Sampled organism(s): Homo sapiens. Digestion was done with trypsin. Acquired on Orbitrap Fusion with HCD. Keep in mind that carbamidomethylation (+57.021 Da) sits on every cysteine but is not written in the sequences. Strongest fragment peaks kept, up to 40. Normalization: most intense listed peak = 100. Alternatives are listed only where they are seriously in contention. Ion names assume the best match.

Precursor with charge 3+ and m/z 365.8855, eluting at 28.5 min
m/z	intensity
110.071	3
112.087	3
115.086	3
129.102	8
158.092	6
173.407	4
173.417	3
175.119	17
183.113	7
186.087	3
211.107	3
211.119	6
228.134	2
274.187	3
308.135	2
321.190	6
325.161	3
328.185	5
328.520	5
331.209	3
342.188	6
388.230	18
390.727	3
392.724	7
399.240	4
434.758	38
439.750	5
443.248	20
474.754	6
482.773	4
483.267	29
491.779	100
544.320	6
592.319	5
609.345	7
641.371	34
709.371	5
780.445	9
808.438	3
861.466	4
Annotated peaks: 175.12 -> y1, 274.19 -> y2, 331.21 -> y3, 388.23 -> y4, 544.32 -> y6, 641.37 -> y7, 321.19 -> y7++, 399.24 -> y8++, 434.76 -> y9++, 491.78 -> y10++, 228.13 -> b2, 609.35 -> b6, 158.09 -> y1-NH3, 780.45 -> y8-NH3, 390.73 -> y8-NH3++, 483.27 -> y10-NH3++, 211.11 -> b2-NH3, 592.32 -> b6-NH3, 186.09 -> NA internal, 342.19 -> NAR internal, 112.09 -> imm R-NH3
Peptide matches:
1) LNARPGVGGVR (0.99)
Molecular formula: C46H82N18O13 | Theoretical neutral mass: 1094.6309 Da | Mass error: +3.5 ppm | Intensity explained: 74% | Protein: Polymerase delta-interacting protein 3 (POLDIP3, Q9BY77) | Protein positions: 21-31 | Organism: Homo sapiens | Precursor neutral mass: 1094.635 Da | Order taken from the database: none